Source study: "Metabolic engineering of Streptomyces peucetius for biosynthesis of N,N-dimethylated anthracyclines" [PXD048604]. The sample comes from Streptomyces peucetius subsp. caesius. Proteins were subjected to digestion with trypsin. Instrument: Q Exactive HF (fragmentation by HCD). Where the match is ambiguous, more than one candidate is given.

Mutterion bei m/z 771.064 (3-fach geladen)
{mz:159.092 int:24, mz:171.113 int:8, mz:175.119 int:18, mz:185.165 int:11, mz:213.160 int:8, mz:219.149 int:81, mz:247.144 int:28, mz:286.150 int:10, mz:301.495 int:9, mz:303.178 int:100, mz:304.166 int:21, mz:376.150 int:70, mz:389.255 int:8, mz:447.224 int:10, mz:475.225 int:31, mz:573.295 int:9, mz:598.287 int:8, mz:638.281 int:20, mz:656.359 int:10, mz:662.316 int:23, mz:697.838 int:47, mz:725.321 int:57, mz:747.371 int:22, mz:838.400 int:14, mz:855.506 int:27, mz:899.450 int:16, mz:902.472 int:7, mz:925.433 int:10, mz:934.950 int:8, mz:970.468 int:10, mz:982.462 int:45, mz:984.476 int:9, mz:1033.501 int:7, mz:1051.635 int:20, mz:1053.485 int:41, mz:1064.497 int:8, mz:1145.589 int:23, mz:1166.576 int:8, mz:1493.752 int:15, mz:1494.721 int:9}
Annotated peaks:
mz,ion
303.178,y2
219.149,a2
725.321,y6
982.462,y9
1053.485,y10
475.225,y4
247.144,b2
1145.589,b10
304.166,b3
638.281,y5
175.119,y1
838.400,y7
925.433,y8
656.359,b12-H2O++
286.150,b3-H2O
573.295,b10++
1166.576,y11
171.113,internal-GL
Interpretation: FVGLEDKLNEIAGSLSYGDQR (high, 90%)
Theoretical neutral mass: 2310.1492 Da; Share of listed intensity explained: 59%; Cleavages seen: 12 of 20; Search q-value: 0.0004; Neutral mass: 2310.170 Da